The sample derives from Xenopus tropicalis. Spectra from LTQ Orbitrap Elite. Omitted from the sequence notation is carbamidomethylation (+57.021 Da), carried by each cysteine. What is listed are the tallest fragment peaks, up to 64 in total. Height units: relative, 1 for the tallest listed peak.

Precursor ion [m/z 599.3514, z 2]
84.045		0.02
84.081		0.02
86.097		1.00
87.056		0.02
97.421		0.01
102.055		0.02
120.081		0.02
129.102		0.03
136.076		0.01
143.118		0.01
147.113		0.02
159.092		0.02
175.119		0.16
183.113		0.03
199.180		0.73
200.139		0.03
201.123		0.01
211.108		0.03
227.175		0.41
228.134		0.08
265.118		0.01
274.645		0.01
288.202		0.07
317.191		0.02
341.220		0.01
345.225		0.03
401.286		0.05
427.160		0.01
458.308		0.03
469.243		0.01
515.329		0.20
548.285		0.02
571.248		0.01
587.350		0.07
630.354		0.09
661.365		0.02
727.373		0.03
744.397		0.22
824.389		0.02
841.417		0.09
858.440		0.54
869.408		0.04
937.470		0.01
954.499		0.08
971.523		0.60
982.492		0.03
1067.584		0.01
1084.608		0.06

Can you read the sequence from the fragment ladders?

Precursor m/z 599.3514, charge 2+, neutral mass 1196.688 Da.

y ladder, read from the C-terminal end, beginning with water plus a proton (19.018):
y1 175.119: +156.101 = R
y(n) 345.225: +170.106 = a gap that fits A + V, or G + L/I (order open)
y(n) 630.354: +285.129 = a gap that fits E + R, or V + W (order open)
y(n) 744.397: +114.043 = N
y(n) 858.440: +114.043 = N
y(n) 971.523: +113.083 = L/I
y(n) 1084.608: +113.085 = L/I
The gap from the last y ion to the whole peptide (MH+) is 113.09, which corresponds to L/I

These steps get as far as LLLNN[285.129 Da][170.106 Da]R, leaving the gaps open. Read L as L or I.

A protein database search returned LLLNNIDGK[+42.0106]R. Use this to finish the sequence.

285.129 = IDG (calculated 285.132)
170.106 = K[+42.0106] (calculated 170.106)
The peptide's calculated mass is 1196.688 Da.

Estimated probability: 95%
Peak labels: 86.097 -> imm L/I | 87.056 -> imm N | 143.118 -> imm K(ac) | 175.119 -> y1 | 199.180 -> a2 | 200.139 -> internal-LN-CO | 227.175 -> b2 | 228.134 -> internal-LN | 341.220 -> internal-LLN | 345.225 -> y2 | 630.354 -> y5 | 727.373 -> y6-NH3 | 744.397 -> y6 | 841.417 -> y7-NH3 | 858.440 -> y7 | 954.499 -> y8-NH3 | 971.523 -> y8 | 1067.584 -> y9-NH3 | 1084.608 -> y9